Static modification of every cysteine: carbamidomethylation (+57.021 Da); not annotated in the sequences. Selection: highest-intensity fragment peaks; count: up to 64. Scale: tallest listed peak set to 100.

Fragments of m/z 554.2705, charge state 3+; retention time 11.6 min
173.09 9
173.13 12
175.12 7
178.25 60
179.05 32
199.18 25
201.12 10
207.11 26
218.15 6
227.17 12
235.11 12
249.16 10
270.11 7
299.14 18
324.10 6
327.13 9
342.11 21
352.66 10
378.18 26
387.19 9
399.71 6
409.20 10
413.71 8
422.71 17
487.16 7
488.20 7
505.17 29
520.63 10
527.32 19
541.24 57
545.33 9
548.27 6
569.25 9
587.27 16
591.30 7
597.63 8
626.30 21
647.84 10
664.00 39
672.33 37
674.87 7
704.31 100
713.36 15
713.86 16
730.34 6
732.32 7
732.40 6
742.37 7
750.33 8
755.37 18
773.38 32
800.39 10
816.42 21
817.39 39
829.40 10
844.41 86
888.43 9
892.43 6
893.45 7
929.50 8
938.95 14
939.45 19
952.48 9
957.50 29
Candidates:
  SLRAEDTALYYCAK, near certain, 99%
Mods: only the fixed ones | Formula: C72H113N19O24S | Calculated mass: 1659.7927 Da | Mass error: -1.8 ppm | Share of listed intensity explained: 52% | Bond coverage: 8 of 13 | Observed mass: 1659.790 Da | Specificity: one end was not made by the enzyme | Order not shown by the fragments: S1-L2, R3-D6, A13-K14
Annotated peaks: 173.09 [internal TA] | 173.13 [a2] | 201.12 [b2] | 218.15 [y2] | 299.14 [internal YY-28] | 324.10 [internal YC] | 327.13 [internal YY] | 352.66 [y5^2] | 378.18 [y3] | 387.19 [b7^2] | 409.20 [y6^2] | 413.71 [b8-18^2] | 422.71 [b8^2] | 487.16 [internal YYC] | 541.24 [y4] | 548.27 [p-18^3] | 672.33 [b6] | 704.31 [y5] | 755.37 [b7-18] | 773.38 [b7] | 816.42 [a8] | 817.39 [y6] | 844.41 [b8] | 888.43 [y7] | 929.50 [a9] | 957.50 [b9]

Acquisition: In terms of species, the sample is from Homo sapiens. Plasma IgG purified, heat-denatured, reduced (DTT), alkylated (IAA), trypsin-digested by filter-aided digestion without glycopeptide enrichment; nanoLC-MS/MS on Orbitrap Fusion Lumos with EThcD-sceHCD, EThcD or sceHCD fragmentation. Sample details: material: blood plasma IgG; clinical group: healthy control. Proteolysis: trypsin. Measured on Orbitrap Fusion Lumos (HCD).